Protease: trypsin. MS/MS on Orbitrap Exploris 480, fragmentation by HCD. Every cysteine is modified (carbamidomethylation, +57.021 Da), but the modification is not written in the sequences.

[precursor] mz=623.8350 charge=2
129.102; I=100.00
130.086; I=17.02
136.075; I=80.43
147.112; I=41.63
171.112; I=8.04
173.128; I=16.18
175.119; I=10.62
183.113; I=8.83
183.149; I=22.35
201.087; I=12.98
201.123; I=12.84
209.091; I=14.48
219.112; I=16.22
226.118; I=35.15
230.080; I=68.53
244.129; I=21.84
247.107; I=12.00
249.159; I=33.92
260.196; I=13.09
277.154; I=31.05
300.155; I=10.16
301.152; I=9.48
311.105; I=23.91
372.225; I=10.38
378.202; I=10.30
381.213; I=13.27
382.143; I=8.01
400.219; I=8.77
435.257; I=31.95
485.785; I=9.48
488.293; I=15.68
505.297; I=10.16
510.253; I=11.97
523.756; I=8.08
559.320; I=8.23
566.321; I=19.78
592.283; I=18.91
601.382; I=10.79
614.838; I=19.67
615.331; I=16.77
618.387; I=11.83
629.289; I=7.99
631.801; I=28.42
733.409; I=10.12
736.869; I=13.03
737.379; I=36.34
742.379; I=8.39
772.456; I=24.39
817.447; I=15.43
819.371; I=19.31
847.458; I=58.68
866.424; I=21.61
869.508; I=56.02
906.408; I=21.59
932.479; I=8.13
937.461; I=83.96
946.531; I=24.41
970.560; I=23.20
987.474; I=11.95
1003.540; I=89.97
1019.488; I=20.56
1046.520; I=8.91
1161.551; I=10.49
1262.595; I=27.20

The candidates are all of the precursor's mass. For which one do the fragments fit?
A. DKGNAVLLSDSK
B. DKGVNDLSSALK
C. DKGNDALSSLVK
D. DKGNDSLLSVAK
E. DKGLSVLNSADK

B (DKGVNDLSSALK).

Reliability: 99%
Interpreted peaks: 147.112: y1; 260.196: y2; 505.297: y5; 618.387: y6; 733.409: y7; 847.458: y8; 946.531: y9; 1003.540: y10; 566.321: y11^2; 244.129: b2; 301.152: b3; 400.219: b4; 629.289: b6; 742.379: b7; 987.474: b10; 129.102: y1-H2O; 130.086: y1-NH3; 226.118: b2-H2O; 372.225: a4; 614.838: p-H2O^2; 615.331: p-NH3^2
Likely also present: LSAAGRGEYNPITDNDSELGKQR (4+, m/z 623.56): 175.119: y1; 201.123: b2; 488.293: y4; 601.382: y5; 817.447: y7; 932.479: y8; 1019.488: b10; 1046.520: y9; 1161.551: y10; 1262.595: y11